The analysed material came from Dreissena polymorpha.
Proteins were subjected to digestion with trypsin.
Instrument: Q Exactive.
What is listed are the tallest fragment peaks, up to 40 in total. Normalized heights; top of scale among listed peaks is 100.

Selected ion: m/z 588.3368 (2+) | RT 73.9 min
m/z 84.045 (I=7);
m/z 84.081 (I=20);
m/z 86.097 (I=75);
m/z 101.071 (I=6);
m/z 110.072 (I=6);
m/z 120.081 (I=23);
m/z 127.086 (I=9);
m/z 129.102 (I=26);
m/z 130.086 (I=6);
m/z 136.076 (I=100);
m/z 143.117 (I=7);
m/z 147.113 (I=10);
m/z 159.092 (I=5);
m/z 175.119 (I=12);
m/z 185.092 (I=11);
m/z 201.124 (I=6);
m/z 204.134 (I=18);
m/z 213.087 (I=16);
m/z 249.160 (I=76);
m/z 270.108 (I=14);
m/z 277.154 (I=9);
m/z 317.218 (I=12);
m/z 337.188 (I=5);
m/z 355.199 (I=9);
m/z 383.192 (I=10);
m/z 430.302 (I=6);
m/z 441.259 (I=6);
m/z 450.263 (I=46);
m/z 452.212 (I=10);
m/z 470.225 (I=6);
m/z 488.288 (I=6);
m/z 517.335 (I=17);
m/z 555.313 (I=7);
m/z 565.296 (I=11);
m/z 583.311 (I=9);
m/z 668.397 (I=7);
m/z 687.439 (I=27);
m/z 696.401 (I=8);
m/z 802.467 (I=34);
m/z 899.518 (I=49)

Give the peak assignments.
imm(K-NH3) (84.081) | imm(L/I) (86.097) | y1-H2O (129.102) | y1-NH3 (130.086) | imm(Y) (136.076) | y1 (147.113) | int(PD-CO) (185.092) | int(LS) (201.124) | y2 (204.134) | int(PD) (213.087) | a2 (249.160) | int(PDG) (270.108) | b2 (277.154) | y3 (317.218) | int(PDGL) (383.192) | y4 (430.302) | y9-H2O^2 (441.259) | y9^2 (450.263) | int(PDGLS) (470.225) | y5 (517.335) | int(PDGLSL) (583.311) | y7 (687.439) | y8 (802.467) | y9 (899.518)

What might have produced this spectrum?
LYPDGLSLLGK (high, 99%)

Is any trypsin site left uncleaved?
Zero missed sites.

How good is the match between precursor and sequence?
That is an error of -0.6 ppm, since the calculated m/z is 588.3372.